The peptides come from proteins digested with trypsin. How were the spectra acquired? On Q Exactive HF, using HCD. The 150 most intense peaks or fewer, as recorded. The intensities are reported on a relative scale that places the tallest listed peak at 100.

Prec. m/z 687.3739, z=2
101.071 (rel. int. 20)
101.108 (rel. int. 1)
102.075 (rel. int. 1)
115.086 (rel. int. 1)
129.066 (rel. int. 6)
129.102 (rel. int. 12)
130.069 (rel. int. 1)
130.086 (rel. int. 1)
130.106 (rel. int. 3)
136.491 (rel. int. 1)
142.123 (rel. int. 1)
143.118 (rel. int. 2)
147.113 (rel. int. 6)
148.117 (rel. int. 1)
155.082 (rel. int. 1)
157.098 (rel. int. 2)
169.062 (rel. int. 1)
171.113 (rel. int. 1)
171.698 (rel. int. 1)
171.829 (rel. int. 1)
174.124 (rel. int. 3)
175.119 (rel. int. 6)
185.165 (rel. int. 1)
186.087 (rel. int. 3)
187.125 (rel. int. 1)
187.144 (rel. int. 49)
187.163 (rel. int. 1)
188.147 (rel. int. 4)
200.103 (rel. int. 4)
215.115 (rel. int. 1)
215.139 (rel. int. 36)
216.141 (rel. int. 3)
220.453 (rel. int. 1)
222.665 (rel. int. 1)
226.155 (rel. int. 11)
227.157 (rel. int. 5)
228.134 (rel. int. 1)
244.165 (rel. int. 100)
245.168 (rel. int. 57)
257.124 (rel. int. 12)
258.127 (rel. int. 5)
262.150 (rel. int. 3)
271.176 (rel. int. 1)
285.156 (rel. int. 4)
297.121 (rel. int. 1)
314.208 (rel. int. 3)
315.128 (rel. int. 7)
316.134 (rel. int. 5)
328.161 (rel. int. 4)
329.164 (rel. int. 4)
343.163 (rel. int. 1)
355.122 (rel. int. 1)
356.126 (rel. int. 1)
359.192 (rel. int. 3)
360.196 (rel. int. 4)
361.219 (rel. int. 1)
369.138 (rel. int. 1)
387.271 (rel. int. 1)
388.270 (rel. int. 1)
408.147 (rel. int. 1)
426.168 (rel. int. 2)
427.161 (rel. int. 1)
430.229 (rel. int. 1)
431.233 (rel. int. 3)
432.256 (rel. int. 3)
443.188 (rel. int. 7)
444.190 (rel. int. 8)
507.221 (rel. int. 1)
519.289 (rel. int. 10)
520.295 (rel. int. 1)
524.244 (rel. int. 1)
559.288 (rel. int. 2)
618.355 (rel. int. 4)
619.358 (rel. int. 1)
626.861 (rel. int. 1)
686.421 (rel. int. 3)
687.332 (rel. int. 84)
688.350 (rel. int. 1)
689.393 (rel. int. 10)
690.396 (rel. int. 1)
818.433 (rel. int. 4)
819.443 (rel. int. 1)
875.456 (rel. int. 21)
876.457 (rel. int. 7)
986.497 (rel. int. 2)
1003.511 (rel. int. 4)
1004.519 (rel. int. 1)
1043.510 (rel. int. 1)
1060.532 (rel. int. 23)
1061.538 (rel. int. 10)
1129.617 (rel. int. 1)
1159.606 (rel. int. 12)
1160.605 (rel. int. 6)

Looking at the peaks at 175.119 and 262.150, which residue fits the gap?
The residue matching the gap of 87.031 is serine (S), residue mass 87.032.

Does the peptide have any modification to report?
No, none to report.

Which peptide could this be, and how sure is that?
TIVGQGEAVSAVSR (confidence 99%)

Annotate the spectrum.
101.07	immonium Q
102.08	immonium Q 13C
129.10	int. VG-CO
130.11	int. VG-CO 13C
143.12	int. AV-CO
157.10	int. VG
171.11	int. AV
175.12	y1+
186.09	int. GQ
187.14	a2+
188.15	a2+ 13C
215.14	b2+
216.14	b2+ 13C
262.15	y2+
285.16	int. VGQ
297.12	int. QGE-H2O
314.21	b3+
315.13	int. QGE
361.22	y3+
432.26	y4+
519.29	y5+
520.30	y5+ 13C
618.36	y6+
619.36	y6+ 13C
689.39	y7+
690.40	y7+ 13C
818.43	y8+
819.44	y8+ 13C
875.46	y9+
876.46	y9+ 13C
1003.51	y10+
1004.52	y10+ 13C
1043.51	y11-NH3+
1060.53	y11+
1061.54	y11+ 13C
1159.61	y12+
1160.61	y12+ 13C

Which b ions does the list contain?
b2 and b3.

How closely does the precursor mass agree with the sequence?
Computed m/z 687.3728, giving +1.6 ppm error.

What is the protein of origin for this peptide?
Clp R domain-containing protein (PCOR1329_LOCUS84172, A0ABN9YAV7, Prorocentrum cordatum), residues 690 to 703.